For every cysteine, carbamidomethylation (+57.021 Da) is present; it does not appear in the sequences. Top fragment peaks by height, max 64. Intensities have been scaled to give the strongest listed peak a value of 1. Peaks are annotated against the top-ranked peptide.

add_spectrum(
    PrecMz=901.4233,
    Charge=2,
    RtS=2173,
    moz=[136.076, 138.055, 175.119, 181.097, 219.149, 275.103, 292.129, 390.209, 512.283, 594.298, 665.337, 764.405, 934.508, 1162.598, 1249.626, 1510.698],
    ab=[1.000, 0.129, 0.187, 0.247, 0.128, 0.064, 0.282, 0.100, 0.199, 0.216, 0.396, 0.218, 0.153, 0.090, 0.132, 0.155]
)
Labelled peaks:
  136.08 Imm-Y
  175.12 y1+
  275.10 b2-NH3+
  292.13 b2+
  390.21 y3+
  594.30 y5+
  665.34 y6+
  764.41 y7+
  934.51 y9+
  1162.60 y11+
  1249.63 y12+
  1510.70 y14+
Sequence: YQTCSNNGLVAGFQSR 99%
Mods: only the fixed ones; Chemical formula: C75H116N24O26S; Mass error: +5.9 ppm; Matched intensity: 81%; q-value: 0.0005

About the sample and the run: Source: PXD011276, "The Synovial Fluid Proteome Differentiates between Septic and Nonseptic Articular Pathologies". Sample: Equus caballus. The sample: material: synovial fluid; health: healthy; collection: post mortem, abattoir; extract: ProteoMiner low-abundance protein enrichment, on-bead tryptic digest. The peptides result from digestion with trypsin. Measured on Q Exactive.